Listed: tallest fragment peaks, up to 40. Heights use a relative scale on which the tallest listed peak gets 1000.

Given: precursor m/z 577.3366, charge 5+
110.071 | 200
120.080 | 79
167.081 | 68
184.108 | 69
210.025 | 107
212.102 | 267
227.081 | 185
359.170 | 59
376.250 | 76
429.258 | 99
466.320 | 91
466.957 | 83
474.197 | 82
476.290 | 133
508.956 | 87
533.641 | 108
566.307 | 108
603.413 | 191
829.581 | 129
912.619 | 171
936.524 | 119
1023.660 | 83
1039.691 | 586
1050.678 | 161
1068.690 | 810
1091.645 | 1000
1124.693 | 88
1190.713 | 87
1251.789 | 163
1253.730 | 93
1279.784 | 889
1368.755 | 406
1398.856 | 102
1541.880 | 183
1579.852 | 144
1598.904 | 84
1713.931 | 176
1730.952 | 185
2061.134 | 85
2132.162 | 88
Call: (+304.21)-AASGTK(+304.21)EDPNLVPSVSNK(+304.21)R (90%)
Theoretical neutral mass: 2881.6443 Da | Mass error: +0.8 ppm | Bond coverage: 7 of 18 | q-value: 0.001 | From protein: Cytochrome c oxidase subunit 5B, mitochondrial (Cox5b, P12075) | Protein positions: 69-87 | Order not fixed by the main ion series: A2-K6, P9-N10, P13-R19
What each peak is: 1091.645 (y7) | 1190.713 (y8 +V) | 376.250 (b1 +(+304.21)-A) | 1124.693 (b6) | 1253.730 (b7 +E) | 1368.755 (b8 +D) | 1579.852 (b10 +PN) | 936.524 (b13-NH3^2+)

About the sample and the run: The sample analysed here came from Rattus norvegicus. The sample: material: primary neurons. Protein cleavage by trypsin. The instrument was Orbitrap Exploris 480. The peak lists were processed by MaxQuant, which moves fragments of known charge to their 1+ m/z.